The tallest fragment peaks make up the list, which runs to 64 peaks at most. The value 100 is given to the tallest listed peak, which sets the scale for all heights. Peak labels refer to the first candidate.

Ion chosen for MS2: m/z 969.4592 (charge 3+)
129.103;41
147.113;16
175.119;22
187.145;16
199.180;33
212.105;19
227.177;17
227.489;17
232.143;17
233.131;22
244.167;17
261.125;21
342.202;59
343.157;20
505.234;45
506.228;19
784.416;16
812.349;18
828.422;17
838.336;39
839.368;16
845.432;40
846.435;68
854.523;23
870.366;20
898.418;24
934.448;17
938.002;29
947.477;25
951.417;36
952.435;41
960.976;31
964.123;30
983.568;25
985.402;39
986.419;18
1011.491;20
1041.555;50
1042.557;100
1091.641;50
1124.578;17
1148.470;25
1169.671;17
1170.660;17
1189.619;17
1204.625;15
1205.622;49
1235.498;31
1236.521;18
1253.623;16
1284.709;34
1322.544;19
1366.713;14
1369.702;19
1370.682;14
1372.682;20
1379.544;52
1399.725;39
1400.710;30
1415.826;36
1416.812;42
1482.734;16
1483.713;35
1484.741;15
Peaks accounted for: y1 = 175.119, y2 = 232.143, y5 = 505.234, b14-NH3++ = 784.416, y8 = 838.336, b7 = 854.523, b8 = 983.568, y9 = 985.402, y10 = 1148.470, b10 = 1169.671, y11 = 1235.498, b11 = 1284.709, y12 = 1322.544, y13 = 1379.544, b12 = 1399.725
Top candidate: RPIIQFVESVDDKGSSYFSMDSGEGR
Estimated probability: 0.99
Modifications: none | Formula: C125H192N34O44S | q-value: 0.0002 | Stretches of unproven order: R1-V7, S9-V10, S19-D21, S22-E24

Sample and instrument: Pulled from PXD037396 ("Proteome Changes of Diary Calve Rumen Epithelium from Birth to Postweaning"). Derived from Bos taurus. Experimental condition: strain: Holstein; material: rumen epithelium. Proteolysis: trypsin. Data were collected with HCD fragmentation on Q Exactive HF.